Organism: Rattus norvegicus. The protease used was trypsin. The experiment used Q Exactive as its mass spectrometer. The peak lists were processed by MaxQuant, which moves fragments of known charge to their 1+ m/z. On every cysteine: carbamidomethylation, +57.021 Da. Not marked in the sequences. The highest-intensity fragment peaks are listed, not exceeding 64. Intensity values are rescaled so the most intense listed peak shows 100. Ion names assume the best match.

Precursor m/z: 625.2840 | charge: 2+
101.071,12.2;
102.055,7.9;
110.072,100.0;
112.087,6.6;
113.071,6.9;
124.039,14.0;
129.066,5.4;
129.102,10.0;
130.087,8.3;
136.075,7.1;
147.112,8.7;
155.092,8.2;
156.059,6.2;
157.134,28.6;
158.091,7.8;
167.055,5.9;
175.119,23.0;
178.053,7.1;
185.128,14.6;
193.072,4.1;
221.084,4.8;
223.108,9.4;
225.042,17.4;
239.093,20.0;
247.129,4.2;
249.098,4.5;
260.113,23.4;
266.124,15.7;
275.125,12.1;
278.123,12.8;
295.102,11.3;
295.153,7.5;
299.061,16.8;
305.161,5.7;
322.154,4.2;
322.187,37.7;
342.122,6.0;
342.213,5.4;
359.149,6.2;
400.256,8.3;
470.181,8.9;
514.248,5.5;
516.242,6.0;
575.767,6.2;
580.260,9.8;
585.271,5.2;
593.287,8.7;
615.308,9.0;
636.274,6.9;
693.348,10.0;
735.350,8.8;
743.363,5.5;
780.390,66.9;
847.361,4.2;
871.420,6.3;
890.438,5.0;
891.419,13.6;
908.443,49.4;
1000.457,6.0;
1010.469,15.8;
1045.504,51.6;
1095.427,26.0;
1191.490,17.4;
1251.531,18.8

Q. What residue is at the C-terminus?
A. Arginine (R).

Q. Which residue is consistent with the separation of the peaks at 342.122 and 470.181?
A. With a residue mass of 128.059, glutamine (Q) matches the gap of 128.059.

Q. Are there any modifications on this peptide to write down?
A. Yes, it carries oxidation on M2.

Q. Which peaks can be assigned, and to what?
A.
* 110.072 = Imm-H
* 780.390 = y(6)
* 1045.504 = y(8)
* 908.443 = y(7)
* 322.187 = y(2)
* 175.119 = y(1)
* 266.124 = int. HQ
* 891.419 = y(7)-NH3
* 278.123 = b(3)-CH4SO
* 101.071 = Imm-Q
* 693.348 = y(5)
* 470.181 = b(4)
* 593.287 = p-CH4SO 2+
* 102.055 = Imm-E
* 158.091 = y(1)-NH3
* 112.087 = Imm-R-NH3
* 342.122 = b(3)
* 305.161 = y(2)-NH3
* 514.248 = y(8)-H2O 2+
* 890.438 = y(7)-H2O

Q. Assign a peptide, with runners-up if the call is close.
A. GM[Oxidation]HQSIEEFR - 99%

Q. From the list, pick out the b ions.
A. b3 and b4.

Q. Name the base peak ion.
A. It is Imm-H at m/z 110.072: the immonium ion of histidine.

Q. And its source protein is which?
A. Plectin (Plec, P30427), residues 700 to 709.